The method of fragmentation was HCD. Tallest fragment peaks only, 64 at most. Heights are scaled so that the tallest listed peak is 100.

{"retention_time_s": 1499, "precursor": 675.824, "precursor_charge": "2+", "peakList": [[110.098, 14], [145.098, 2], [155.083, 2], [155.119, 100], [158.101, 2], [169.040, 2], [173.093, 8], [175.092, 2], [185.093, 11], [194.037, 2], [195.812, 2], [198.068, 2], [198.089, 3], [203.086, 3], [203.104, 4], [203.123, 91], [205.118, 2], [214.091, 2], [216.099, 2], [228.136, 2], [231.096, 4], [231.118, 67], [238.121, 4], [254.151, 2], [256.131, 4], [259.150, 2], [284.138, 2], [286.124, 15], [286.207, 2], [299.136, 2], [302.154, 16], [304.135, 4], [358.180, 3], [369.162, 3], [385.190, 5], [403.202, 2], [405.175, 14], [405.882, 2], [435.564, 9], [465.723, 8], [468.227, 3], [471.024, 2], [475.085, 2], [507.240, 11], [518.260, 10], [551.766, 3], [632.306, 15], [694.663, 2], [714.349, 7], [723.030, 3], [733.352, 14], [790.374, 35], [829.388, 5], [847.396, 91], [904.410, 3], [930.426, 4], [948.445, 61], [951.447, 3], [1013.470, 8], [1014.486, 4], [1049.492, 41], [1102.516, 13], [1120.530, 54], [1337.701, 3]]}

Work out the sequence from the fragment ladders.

Precursor at m/z 675.824 and 2+, hence neutral mass 1349.633 Da.

Here is the y series, read from the C-terminus and starting from water plus a proton (19.018):
y(n) 405.175: +386.157 = unidentified residues
y(n) 518.260: +113.085 = L/I
y(n) 632.306: +114.046 = N
y(n) 733.352: +101.046 = T
y(n) 790.374: +57.022 = G
y(n) 847.396: +57.022 = G
y(n) 948.445: +101.049 = T
y(n) 1049.492: +101.047 = T
y(n) 1120.530: +71.038 = A
Last y ion to whole peptide (MH+): 230.11 = a mass that would fit M + V

b series, N-terminal residue first, counted from a proton (1.007):
b2 231.118: +230.111 = a mass that would fit M + V
b3 302.154: +71.036 = A
b4 403.202: +101.048 = T

Putting the steps together: [230.111 Da]ATTGGTNL[386.157 Da]. This is not a full sequence. L = Leu or Ile.

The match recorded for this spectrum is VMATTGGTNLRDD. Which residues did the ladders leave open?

The gap of 230.111 is VM, calculated 230.109.
The gap of 386.157 is RDD, calculated 386.155.
The peptide's calculated mass is 1349.625 Da.

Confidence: secure
Peak labels: 405.18 -> y(3), 518.26 -> y(4), 632.31 -> y(5), 733.35 -> y(6), 790.37 -> y(7), 847.40 -> y(8), 948.45 -> y(9), 1049.49 -> y(10), 1120.53 -> y(11), 231.12 -> b(2), 302.15 -> b(3), 403.20 -> b(4), 829.39 -> y(8)-H2O, 930.43 -> y(9)-H2O, 465.72 -> y(9)-H2O^2, 1102.52 -> y(11)-H2O, 551.77 -> y(11)-H2O^2, 385.19 -> b(4)-H2O, 203.12 -> a(2), 145.10 -> internal AT-CO, 155.08 -> internal AT-H2O, 173.09 -> internal AT, 175.09 -> internal MA-CO, 185.09 -> internal TT-H2O, 198.09 -> internal TN-H2O, 203.09 -> internal MA, 203.10 -> internal TT, 216.10 -> internal TN, 228.14 -> internal NL, 286.12 -> internal MAT-H2O, 304.14 -> internal MAT